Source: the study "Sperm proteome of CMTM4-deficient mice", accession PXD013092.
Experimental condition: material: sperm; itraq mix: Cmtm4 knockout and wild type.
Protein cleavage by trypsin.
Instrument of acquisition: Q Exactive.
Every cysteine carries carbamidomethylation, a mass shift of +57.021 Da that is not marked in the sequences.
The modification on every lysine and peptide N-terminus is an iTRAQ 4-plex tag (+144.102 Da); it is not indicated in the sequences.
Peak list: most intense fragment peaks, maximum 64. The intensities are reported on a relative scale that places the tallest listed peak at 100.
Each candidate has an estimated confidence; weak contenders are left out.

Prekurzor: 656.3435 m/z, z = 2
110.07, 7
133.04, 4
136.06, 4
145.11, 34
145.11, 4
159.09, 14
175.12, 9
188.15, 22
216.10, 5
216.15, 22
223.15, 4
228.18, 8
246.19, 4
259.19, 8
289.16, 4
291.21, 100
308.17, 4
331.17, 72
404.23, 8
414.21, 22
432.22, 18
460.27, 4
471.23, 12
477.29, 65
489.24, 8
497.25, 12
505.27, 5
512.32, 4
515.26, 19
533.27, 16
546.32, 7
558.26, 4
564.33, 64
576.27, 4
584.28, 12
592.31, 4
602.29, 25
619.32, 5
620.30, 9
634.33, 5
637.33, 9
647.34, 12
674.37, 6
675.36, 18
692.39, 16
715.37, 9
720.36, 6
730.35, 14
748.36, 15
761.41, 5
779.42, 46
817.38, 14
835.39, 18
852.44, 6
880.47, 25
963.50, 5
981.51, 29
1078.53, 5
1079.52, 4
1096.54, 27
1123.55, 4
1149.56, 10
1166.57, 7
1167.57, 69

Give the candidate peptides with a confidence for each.
#1 ADTTSQSWK | near certain, 99%

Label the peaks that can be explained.
- tag ion, 145.11
- imm W, 159.09
- a1, 188.15
- internal SQ, 216.10
- b1, 216.15
- y1, 291.21
- b2, 331.17
- a3, 404.23
- b3-18, 414.21
- b3, 432.22
- y2-17, 460.27
- y2, 477.29
- a4, 505.27
- b4-18, 515.26
- b4, 533.27
- y3-18, 546.32
- y3, 564.33
- a5, 592.31
- b5-18, 602.29
- b5, 620.30
- prec-18(2+), 647.34
- y4-18, 674.37
- y4-17, 675.36
- y4, 692.39
- a6, 720.36
- b6-18, 730.35
- b6, 748.36
- y5-18, 761.41
- y5, 779.42
- b7-18, 817.38
- b7, 835.39
- y6, 880.47
- y7-18, 963.50
- y7, 981.51
- y8-18, 1078.53
- y8-17, 1079.52
- y8, 1096.54

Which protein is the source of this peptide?
Dynein axonemal heavy chain 17 (Dnah17, Q69Z23), residues 849 to 857.

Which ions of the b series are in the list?
b1, b2, b3, b4, b5, b6 and b7.

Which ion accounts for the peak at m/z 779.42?
m/z 779.42 is identified as y5, representing the last 5 residues (SQSWK), charge 1+.